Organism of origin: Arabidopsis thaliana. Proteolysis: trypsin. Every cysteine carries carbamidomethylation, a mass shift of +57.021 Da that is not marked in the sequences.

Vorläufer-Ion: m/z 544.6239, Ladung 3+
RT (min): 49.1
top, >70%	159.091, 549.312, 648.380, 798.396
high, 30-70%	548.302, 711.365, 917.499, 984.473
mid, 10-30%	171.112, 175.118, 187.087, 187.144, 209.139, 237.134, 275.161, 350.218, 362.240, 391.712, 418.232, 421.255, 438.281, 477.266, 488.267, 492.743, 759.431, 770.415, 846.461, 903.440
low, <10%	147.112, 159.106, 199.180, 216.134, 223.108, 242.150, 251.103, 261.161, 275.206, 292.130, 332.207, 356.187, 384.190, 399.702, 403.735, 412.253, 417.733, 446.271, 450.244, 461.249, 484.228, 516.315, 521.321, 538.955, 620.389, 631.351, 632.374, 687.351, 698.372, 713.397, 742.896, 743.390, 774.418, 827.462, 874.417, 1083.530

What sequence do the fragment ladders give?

Neutral mass 1630.850 Da (precursor m/z 544.6239, 3+).

y series, read from the C-terminus, beginning at water plus a proton (19.018):
y1 147.112: +128.094 = K
y2 275.206: +128.094 = K
y3 362.240: +87.034 = S
y4 477.266: +115.026 = D
y5 548.302: +71.036 = A
y6 711.365: +163.063 = Y
y7 798.396: +87.031 = S
y8 984.473: +186.077 = W
From the final y ion to the full peptide (MH+): 647.38 = a gap, left open

b series (read from the N-terminus; start 1.007, a proton):
b2 237.134: +236.127 = a gap that could be H + V
b3 350.218: +113.084 = L/I
b4 421.255: +71.037 = A
b5 549.312: +128.057 = Q
b6 648.380: +99.068 = V

What the steps support is <236.127>LAQVWSYADSKK; they leave the rest open. I and L are not distinguished.

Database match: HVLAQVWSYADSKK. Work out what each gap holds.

236.127 = HV (calculated 236.127)
Calculated mass 1630.847 Da; observed 1630.850 Da.

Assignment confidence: confident
Fragment ions: 147.112 (y1) | 159.091 (immonium W) | 209.139 (a2) | 216.134 (SK internal) | 223.108 (SY-28 internal) | 237.134 (b2) | 251.103 (SY internal) | 275.161 (b5^2) | 275.206 (y2) | 332.207 (b3-18) | 350.218 (b3) | 356.187 (y6^2) | 362.240 (y3) | 399.702 (y7^2) | 412.253 (VLAQ internal) | 417.733 (b7^2) | 421.255 (b4) | 461.249 (b8^2) | 477.266 (y4) | 484.228 (y8-17^2) | 492.743 (y8^2) | 521.321 (a5) | 548.302 (y5) | 549.312 (b5) | 620.389 (a6) | 631.351 (b6-17) | 648.380 (b6) | 711.365 (y6) | 798.396 (y7) | 984.473 (y8)